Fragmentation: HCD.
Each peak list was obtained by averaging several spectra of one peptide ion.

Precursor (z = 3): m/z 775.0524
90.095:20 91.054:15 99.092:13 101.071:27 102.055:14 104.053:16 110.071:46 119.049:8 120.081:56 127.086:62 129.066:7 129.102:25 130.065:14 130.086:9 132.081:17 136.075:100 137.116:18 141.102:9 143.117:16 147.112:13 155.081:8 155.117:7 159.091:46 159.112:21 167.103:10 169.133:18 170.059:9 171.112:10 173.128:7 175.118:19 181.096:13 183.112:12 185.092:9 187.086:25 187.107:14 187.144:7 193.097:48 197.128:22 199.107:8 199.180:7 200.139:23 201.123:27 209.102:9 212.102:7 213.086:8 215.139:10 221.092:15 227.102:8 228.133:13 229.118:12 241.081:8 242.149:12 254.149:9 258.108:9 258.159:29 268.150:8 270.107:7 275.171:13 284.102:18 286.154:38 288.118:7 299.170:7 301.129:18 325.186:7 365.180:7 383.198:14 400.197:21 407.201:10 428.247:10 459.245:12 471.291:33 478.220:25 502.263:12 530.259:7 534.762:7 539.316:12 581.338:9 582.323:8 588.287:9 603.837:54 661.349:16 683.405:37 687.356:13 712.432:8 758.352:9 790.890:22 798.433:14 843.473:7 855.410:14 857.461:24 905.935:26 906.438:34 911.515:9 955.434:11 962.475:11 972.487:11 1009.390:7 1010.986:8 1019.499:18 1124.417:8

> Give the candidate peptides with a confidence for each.
VWNITEGSDDER[+10.0083]IDAAIAATR[+10.0083]
How sure: almost certain, 99%
Lower-ranked matches: n/a

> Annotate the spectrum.
y11^2 603.837, W immonium 159.091, b2 286.154, y7 683.405, y17^2 M+1 906.438, a2 258.159, y17^2 905.935, y15^2 790.890, b3 400.197, y12^2 661.349, E immonium 102.055, y16^2 855.410, y8 798.433, y10^2 539.316, y18^2 962.475, y4 428.247, internal DAA 258.108, y9 911.515, internal TEG-H2O 270.107, internal TEG 288.118

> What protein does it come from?
NADPH-dependent aldehyde reductase YqhD (yqhD, Q46856), residues 311 to 331.

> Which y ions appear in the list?
y4, y7, y8, y9, y10, y11, y12, y15, y16, y17 and y18.